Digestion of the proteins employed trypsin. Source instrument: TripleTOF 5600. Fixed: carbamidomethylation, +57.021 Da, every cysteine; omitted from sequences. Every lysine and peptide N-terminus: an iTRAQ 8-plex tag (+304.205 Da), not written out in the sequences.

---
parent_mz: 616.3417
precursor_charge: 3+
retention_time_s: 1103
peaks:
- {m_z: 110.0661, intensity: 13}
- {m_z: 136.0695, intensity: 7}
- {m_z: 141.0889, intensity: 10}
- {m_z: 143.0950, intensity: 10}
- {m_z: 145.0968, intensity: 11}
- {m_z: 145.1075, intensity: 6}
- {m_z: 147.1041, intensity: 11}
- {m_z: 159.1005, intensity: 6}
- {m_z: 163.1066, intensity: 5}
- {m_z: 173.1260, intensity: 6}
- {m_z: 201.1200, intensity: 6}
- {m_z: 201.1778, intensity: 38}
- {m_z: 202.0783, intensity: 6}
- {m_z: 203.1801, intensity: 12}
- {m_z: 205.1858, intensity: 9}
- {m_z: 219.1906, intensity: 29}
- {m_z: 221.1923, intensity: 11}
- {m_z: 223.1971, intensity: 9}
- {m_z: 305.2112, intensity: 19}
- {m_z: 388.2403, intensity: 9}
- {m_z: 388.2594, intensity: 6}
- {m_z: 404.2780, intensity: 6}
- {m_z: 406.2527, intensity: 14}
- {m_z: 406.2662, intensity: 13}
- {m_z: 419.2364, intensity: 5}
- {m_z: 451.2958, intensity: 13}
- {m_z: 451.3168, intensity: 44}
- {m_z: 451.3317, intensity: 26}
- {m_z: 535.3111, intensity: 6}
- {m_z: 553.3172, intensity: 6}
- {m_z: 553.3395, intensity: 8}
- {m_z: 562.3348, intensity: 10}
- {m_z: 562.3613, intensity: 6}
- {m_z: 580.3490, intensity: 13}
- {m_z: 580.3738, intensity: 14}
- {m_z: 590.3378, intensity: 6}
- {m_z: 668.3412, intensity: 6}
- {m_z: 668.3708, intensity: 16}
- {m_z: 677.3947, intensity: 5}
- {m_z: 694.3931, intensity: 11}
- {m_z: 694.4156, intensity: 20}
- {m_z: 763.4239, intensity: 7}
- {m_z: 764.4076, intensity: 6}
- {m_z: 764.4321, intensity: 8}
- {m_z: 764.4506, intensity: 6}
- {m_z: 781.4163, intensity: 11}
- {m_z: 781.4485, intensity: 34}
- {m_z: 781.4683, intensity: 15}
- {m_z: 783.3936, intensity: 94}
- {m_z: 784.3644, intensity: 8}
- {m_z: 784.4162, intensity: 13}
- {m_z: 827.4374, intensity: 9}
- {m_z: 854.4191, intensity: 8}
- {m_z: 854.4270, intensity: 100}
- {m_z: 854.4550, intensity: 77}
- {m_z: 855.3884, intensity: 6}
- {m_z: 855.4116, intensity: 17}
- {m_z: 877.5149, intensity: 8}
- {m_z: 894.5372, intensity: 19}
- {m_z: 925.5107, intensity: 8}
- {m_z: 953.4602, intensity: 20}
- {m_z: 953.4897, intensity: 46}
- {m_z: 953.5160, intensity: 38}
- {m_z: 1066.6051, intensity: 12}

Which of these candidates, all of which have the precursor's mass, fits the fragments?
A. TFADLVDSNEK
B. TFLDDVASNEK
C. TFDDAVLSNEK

The answer is TFDDAVLSNEK, option C. The matched b and y ions number 5 for A, 5 for B and 10 for C.

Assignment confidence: 99%
Ions assigned:
  451.3168 y1
  580.3738 y2
  694.3931 y3
  781.4485 y4
  894.5372 y5
  590.3378 y8^2
  406.2662 b1
  553.3395 b2
  668.3708 b3
  783.3936 b4
  854.4191 b5
  953.4897 b6
  1066.6051 b7
  562.3613 y2-H2O
  677.3947 y3-NH3
  763.4239 y4-H2O
  764.4076 y4-NH3
  877.5149 y5-NH3
  535.3111 b2-H2O
  925.5107 a6